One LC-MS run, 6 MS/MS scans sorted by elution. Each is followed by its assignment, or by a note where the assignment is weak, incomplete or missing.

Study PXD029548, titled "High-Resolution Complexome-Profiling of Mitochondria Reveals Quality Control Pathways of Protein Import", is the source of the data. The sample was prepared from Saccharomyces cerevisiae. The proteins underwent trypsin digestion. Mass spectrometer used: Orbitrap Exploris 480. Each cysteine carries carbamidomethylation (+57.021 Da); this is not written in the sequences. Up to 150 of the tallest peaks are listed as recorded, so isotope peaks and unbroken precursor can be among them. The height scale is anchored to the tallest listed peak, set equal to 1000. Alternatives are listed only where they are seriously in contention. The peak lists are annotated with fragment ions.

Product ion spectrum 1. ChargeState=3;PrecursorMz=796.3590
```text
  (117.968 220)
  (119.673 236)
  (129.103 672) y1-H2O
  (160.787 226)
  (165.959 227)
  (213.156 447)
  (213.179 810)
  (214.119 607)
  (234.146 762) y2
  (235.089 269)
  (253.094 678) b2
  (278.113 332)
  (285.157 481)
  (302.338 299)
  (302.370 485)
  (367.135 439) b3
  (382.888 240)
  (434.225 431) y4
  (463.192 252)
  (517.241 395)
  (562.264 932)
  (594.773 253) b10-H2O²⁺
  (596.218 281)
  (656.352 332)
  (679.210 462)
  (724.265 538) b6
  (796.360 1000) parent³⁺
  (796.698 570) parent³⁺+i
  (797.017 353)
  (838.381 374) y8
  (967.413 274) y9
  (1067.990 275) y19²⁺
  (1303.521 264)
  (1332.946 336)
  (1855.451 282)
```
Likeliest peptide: [+27.9949]-SHNDNQKPKEDVESTTDAESK
Probability: 30%
Alternative assignments: S[+27.9949]HNDNQKPKEDVESTTDAESK (5%)

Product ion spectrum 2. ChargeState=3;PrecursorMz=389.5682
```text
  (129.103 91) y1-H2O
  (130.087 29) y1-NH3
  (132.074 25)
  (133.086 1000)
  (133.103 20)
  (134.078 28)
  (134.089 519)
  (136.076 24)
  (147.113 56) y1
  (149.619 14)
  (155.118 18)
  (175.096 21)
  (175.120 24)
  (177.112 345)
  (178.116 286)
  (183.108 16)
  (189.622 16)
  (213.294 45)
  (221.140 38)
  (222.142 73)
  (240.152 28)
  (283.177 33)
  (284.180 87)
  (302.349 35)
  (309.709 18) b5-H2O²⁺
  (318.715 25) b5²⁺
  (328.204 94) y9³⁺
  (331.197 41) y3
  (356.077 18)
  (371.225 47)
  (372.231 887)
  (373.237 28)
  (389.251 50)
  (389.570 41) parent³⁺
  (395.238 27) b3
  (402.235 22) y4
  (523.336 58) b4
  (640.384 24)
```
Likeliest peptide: [+27.9949]-RPLKLEAPSK
Probability: 35%
Alternative assignments: none found

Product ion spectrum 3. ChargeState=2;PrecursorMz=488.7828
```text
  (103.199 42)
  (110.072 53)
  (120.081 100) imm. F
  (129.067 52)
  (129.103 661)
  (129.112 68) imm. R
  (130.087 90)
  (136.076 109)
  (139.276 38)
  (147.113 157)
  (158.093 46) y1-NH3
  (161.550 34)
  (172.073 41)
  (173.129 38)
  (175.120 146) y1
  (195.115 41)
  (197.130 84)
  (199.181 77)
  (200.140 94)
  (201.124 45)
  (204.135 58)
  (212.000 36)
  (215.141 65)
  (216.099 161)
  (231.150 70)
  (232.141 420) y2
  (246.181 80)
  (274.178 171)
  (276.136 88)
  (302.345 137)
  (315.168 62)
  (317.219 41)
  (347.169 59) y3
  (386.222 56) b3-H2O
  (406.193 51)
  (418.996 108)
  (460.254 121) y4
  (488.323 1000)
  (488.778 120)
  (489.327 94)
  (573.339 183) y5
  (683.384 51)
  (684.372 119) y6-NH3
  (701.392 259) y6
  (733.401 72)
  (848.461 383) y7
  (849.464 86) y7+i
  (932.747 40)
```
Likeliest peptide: KFQILN[+0.9840]GR
Probability: 99%
Alternative assignments: none found

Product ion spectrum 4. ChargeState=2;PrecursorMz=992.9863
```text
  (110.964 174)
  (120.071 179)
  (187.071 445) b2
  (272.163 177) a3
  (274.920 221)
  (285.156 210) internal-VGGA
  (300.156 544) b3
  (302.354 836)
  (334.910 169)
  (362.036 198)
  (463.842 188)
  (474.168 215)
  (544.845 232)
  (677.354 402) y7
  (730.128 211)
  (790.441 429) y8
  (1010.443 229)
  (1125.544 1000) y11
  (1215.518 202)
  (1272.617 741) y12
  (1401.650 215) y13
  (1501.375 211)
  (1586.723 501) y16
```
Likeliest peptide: EGIVGGAEFGYDISAGSISR
Probability: 90%
Alternative assignments: none found

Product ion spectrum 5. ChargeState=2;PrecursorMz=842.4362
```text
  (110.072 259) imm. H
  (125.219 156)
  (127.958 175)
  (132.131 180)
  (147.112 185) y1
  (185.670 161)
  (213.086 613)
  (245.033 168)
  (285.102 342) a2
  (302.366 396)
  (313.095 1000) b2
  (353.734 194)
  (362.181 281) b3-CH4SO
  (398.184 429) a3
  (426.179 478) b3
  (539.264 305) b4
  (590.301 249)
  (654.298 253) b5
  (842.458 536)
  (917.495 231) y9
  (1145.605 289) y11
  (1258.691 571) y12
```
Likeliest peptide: [+27.9949]-M[+15.9949]HLIDLGIATEAEVK
Probability: 40%
Alternative assignments: none found

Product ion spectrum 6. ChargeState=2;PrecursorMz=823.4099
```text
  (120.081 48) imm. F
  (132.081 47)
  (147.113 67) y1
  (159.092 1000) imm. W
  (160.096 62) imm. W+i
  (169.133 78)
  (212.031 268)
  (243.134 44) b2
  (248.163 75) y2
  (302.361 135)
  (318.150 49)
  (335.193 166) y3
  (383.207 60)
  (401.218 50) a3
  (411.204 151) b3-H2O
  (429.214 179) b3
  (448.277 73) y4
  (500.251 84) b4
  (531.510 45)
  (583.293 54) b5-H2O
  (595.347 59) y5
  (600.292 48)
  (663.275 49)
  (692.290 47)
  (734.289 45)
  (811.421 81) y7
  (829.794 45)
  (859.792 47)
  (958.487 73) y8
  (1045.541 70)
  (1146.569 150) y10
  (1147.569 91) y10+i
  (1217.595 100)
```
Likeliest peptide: [+27.9949]-LTWATSFESFLSTK
Probability: 85%
Alternative assignments: LT[+27.9949]WATSFESFLSTK (5%)